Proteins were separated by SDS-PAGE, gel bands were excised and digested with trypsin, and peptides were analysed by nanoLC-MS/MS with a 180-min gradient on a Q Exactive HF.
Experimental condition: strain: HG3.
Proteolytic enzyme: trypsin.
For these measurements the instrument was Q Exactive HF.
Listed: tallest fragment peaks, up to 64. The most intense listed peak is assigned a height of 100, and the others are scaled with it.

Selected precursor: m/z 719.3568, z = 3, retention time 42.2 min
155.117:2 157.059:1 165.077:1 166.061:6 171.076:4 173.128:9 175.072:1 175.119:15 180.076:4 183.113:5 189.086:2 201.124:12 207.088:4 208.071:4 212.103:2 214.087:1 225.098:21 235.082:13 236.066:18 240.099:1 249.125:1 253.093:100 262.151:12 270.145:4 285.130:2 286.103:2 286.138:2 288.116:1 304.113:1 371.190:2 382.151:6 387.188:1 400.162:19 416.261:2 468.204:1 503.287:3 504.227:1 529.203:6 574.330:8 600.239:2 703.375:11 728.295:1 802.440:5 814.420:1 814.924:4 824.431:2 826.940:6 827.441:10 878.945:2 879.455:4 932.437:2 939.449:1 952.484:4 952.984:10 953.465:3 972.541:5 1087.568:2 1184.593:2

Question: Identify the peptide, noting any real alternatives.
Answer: DHFEAQANRDGLVEASGALR
Estimated confidence: high

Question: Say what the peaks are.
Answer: 175.119 is y1, 225.098 is a2, 235.082 is b2-H2O, 253.093 is b2, 286.138 is int. DGL, 288.116 is int. EAS, 382.151 is b3-H2O, 387.188 is int. VEAS, 400.162 is b3, 416.261 is y4, 503.287 is y5, 529.203 is b4, 574.330 is y6, 600.239 is b5, 703.375 is y7, 728.295 is b6, 802.440 is y8, 814.420 is y16^2, 878.945 is y17^2, 952.484 is y18^2, 972.541 is y10, 1087.568 is y11

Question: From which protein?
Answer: Fumarate hydratase class II (fumC, A0A4Y3QQ21, Microbacterium testaceum), residues 259 to 278 (not unique: other genes encoding it, 3).

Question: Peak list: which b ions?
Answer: b2, b3, b4, b5 and b6.

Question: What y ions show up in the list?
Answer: y1, y4, y5, y6, y7, y8, y10, y11, y16, y17 and y18.

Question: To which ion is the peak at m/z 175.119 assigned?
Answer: m/z 175.119 is identified as y1, representing the last residue (R), charge 1+.